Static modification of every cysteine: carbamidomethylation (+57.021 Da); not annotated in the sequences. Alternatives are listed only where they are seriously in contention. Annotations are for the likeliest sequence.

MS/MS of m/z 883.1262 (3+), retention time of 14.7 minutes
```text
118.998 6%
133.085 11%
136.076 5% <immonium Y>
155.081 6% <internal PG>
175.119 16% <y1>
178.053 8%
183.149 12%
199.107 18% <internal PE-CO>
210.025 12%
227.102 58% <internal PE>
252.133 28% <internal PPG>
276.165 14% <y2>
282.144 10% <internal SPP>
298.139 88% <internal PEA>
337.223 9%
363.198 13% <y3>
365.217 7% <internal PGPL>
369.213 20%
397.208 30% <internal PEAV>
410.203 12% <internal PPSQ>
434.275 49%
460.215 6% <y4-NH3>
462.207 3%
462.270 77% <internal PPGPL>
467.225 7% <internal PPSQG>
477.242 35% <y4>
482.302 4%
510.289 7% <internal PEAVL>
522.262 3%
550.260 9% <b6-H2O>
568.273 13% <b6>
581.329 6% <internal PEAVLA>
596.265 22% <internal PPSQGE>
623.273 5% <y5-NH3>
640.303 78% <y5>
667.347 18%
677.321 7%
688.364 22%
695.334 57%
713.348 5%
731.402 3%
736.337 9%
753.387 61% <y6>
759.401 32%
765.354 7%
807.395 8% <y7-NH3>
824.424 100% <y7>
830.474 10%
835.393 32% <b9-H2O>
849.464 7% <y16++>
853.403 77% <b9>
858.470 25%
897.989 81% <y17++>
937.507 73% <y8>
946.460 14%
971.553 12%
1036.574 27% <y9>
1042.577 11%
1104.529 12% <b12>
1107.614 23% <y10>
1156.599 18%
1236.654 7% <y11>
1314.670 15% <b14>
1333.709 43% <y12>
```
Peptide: ASPPSQGEVPPGPLPEAVLALYNSTR
Reliability: high
PTMs: none
Elemental formula: C118H187N31O38
Monoisotopic mass: 2646.3653 Da
Precursor error: -3.2 ppm
Explained intensity: 74%
Bond coverage: 16 of 25
Neutral mass: 2646.357 Da
Residues the ladder does not order: A1-Q6, G7-V9, P11-G12, P13-L14

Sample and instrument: The material is from Homo sapiens. The study examines whether PAD2 enzymatically citrullinates the latency-associated peptide (LAP) of TGF-beta1 and maps the modified arginines. LAP incubated with PAD2 is compared with LAP alone by LC-MS/MS, partly using inclusion-list acquisition. Which fragmentation method? HCD.